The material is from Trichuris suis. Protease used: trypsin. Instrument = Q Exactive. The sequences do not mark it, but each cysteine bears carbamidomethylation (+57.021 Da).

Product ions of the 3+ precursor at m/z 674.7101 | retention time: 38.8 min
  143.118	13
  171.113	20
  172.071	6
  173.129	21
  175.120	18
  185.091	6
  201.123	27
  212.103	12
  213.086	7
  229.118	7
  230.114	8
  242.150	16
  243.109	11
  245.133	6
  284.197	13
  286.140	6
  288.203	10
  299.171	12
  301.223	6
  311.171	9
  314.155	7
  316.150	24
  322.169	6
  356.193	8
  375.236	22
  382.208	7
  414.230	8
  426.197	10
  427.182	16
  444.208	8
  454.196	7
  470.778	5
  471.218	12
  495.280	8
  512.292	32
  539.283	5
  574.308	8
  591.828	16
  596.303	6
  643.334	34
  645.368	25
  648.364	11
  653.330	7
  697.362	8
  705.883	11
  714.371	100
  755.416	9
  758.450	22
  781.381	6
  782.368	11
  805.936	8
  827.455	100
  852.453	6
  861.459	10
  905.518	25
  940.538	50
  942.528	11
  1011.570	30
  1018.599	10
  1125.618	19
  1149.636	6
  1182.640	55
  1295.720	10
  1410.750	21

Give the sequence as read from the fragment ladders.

The 3+ precursor ion, m/z 674.7101, has neutral mass 2021.108 Da.

From the C-terminus, the y series, with water plus one proton (19.018) as its origin:
y1 175.120: +156.102 = R
y2 288.203: +113.083 = L/I
y3 375.236: +87.033 = S
y4 512.292: +137.056 = H
y5 643.334: +131.042 = M
y6 714.371: +71.037 = A
y7 827.455: +113.084 = L/I
y8 940.538: +113.083 = L/I
y9 1011.570: +71.032 = A
y10 1125.618: +114.048 = N
y11 1182.640: +57.022 = G
y12 1295.720: +113.080 = L/I
y13 1410.750: +115.030 = D
From the last y ion to the intact peptide (MH+): 611.37 = a gap that this step does not resolve

b ions read from the N-terminal end; the starting point is a proton (1.007):
b2 171.113: +170.106 = possibly A + V, or G + L/I
b3 284.197: +113.084 = L/I

b 284.197 plus y 1410.750 differs from the neutral mass plus two protons by 328.18 = a gap that this step does not resolve

Putting the steps together: <170.106>L<328.18>DLGNALLAMHSLR. This is not a full sequence. L is written for L/I.

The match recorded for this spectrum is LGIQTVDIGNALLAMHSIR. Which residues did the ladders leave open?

170.106 = LG (calculated 170.106)
328.18 = QTV (calculated 328.175)
Its calculated mass is 2021.109 Da, and the precursor gives 2021.108.

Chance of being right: 99%
Annotated peaks: a2 at 143.118 | b2 at 171.113 | int GN at 172.071 | y1 at 175.120 | int QT-H2O at 212.103 | int DI at 229.118 | int QT at 230.114 | int IQ at 242.150 | int GNA at 243.109 | b3 at 284.197 | int DIG at 286.140 | y2 at 288.203 | int GIQ at 299.171 | int TVD at 316.150 | y5^2 at 322.169 | int IGNA at 356.193 | y3 at 375.236 | y7^2 at 414.230 | int QTVD at 444.208 | y8^2 at 470.778 | y4 at 512.292 | y11^2 at 591.828 | y5 at 643.334 | y12^2 at 648.364 | y13-NH3^2 at 697.362 | y13^2 at 705.883 | y6 at 714.371 | y14^2 at 755.416 | y15^2 at 805.936 | y7 at 827.455 | y16-NH3^2 at 861.459 | y8 at 940.538 | y9 at 1011.570 | y10 at 1125.618 | y11 at 1182.640 | y12 at 1295.720 | y13 at 1410.750
Likely co-fragmented peptide: VTMLFLGLSNVR/2 at m/z 675.38, with b2 at 201.123 | y6 at 645.368 | y7 at 758.450 | y8 at 905.518 | y9 at 1018.599